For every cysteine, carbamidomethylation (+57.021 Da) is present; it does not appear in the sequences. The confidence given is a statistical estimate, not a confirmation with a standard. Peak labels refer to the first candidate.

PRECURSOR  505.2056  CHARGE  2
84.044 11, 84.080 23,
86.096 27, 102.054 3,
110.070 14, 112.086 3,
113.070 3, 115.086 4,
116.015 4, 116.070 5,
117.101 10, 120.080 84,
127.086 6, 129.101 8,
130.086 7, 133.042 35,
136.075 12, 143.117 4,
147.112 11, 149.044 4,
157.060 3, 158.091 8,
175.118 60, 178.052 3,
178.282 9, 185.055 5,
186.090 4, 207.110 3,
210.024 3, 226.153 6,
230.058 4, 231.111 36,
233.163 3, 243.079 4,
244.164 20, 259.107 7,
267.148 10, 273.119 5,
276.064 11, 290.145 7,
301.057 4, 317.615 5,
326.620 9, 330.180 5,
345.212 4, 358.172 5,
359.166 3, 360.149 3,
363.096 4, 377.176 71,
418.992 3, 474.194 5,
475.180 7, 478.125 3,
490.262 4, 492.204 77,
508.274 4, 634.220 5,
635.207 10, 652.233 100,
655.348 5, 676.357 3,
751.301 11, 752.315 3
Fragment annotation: 175.118 y(1), 290.145 y(2), 377.176 y(3), 492.204 y(4), 652.233 y(5), 326.620 y(5)^2, 751.301 y(6), 259.107 b(2), 358.172 b(3), 158.091 y(1)-NH3, 273.119 y(2)-NH3, 359.166 y(3)-H2O, 360.149 y(3)-NH3, 474.194 y(4)-H2O, 475.180 y(4)-NH3, 634.220 y(5)-H2O, 635.207 y(5)-NH3, 317.615 y(5)-H2O^2, 84.044 a(1), 231.111 a(2), 330.180 a(3), 276.064 int CD, 363.096 int CDS, 478.125 int CDSD, 112.086 R-NH3 immonium, 120.080 F immonium, 133.042 C(cam) immonium
Putative peptide: (pyro)-QFVCDSDR (99%)
PTMs: cyclisation to pyroglutamate on the N-terminus | Theoretical neutral mass: 1008.3971 Da | Precursor mass error: -0.4 ppm | Explained intensity: 70% | Bond coverage: 6 of 7 | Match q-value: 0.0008 | Protein match: Low-density lipoprotein receptor (LDLR, P01130) | Protein positions: 125-132 | Observed mass: 1008.397 Da | Order not shown by the fragments: Q1-F2

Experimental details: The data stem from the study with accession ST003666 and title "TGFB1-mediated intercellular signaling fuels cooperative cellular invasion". The sample was sourced from Homo sapiens. Proteolysis: trypsin. Recorded with HCD fragmentation (instrument: Thermo Orbitrap Fusion Lumos Tribrid).